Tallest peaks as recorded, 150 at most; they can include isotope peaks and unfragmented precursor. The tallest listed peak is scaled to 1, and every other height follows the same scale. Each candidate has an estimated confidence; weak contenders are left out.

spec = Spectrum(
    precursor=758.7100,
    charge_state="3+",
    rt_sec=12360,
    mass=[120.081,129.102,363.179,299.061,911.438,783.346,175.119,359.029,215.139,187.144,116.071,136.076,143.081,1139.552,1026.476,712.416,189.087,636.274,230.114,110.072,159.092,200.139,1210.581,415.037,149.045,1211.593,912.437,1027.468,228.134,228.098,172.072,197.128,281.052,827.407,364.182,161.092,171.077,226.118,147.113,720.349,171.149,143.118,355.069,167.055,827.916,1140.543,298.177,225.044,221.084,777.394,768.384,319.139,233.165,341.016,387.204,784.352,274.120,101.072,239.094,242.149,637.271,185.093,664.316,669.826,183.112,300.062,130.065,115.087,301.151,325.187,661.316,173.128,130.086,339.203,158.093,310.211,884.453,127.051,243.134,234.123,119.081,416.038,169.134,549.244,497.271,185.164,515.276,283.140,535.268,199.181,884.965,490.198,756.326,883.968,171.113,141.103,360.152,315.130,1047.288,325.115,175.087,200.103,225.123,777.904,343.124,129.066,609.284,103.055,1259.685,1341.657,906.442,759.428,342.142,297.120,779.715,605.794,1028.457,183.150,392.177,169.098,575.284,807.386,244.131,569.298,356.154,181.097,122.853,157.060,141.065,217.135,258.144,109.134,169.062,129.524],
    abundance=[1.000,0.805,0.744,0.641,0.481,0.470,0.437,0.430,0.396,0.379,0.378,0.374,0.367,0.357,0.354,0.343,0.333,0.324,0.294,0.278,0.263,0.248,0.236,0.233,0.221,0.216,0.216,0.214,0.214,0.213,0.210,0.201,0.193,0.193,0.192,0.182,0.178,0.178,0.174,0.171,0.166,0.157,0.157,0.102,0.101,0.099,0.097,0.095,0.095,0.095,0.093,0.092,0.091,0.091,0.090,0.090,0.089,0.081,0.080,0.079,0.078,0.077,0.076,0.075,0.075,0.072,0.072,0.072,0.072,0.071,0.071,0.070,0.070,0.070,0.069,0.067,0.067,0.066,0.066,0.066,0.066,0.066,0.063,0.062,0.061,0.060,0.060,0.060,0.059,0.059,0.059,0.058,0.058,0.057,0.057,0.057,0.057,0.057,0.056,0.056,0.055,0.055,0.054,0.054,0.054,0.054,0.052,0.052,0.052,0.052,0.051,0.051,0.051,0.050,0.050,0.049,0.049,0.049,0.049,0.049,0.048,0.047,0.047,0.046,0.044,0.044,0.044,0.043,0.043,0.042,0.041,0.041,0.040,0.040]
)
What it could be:
1. STGNFLTLTQAIDKFSADGMR with an M+1 precursor (0.85)
Chemical formula: C98H157N27O33S
Matched intensity: 39%
Backbone bonds with an ion: 15 of 20
From protein: Leucine--tRNA ligase, cytoplasmic (LARS1, Q9P2J5)
Residues: 720-740
Organism: Homo sapiens
Precursor neutral mass: 2273.108 Da (M+1 peak)
Annotated peaks: 101.072: Imm-Q, 120.081: Imm-F, 158.093: y1-NH3, 161.092: a2, 171.077: b2-H2O, 175.119: y1, 189.087: b2, 228.098: b3-H2O, 283.140: int(TQA-H2O), 301.151: int(TQA), 319.139: int(GNF), 342.142: b4-H2O, 343.124: b4-NH3, 360.152: b4, 363.179: y3, 364.182: y3 M+1, 392.177: y7^2, 490.198: b5-NH3, 549.244: y5, 605.794: y11^2, 636.274: y6, 637.271: y6 M+1, 661.316: y12-NH3^2, 669.826: y12^2, 720.349: y13^2, 768.384: y14-NH3^2, 783.346: y7, 784.352: y7 M+1, 827.407: y15^2, 827.916: y15^2 M+1, 883.968: y16^2, 911.438: y8, 912.437: y8 M+1, 1026.476: y9, 1139.552: y10, 1210.581: y11, 1211.593: y11 M+1

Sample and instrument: organism=Homo sapiens. Experimental condition: material: primary fibroblasts; treatment: interleukin 1-beta; extract: cytoplasmic fraction; method: Q Exactive, data-dependent, label-free. Digest: trypsin. The spectra were recorded with HCD fragmentation.